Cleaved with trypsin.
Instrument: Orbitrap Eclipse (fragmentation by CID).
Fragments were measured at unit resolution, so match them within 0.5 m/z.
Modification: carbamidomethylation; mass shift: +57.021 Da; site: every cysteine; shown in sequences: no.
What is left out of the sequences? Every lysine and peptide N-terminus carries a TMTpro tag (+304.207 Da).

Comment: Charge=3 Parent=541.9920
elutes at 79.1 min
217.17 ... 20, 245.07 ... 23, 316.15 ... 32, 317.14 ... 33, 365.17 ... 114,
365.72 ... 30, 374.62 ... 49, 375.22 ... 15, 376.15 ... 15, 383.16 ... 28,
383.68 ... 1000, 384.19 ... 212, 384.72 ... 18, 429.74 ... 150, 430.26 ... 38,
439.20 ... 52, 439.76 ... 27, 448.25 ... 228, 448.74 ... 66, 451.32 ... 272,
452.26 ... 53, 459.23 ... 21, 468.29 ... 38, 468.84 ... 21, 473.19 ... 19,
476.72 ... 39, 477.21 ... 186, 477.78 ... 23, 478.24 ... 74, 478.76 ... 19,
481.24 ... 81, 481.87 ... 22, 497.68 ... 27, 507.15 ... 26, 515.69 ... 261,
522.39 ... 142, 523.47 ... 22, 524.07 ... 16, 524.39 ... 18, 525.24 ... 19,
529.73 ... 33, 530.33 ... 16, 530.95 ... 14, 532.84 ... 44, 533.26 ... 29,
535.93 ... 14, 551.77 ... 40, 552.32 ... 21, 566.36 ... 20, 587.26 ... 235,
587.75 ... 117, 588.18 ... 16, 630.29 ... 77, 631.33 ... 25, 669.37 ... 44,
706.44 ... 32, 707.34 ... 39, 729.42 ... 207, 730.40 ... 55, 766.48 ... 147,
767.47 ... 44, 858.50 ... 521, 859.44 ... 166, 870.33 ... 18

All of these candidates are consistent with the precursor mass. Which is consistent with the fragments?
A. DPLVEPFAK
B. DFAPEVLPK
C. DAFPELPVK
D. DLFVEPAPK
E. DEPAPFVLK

Candidate A: DPLVEPFAK.

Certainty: 99%
Matched peaks:
383.68: y4++
858.50: b5
451.32: y1
587.26: b8++
448.25: y5++
729.42: b4
859.44: b5 M+1
429.74: b5++
766.48: y4
522.39: y2
365.17: b4++
630.29: b3
730.40: b4 M+1
452.26: y1 M+1
669.37: y3
767.47: y4 M+1
551.77: b7++
631.33: b3 M+1
523.47: y2 M+1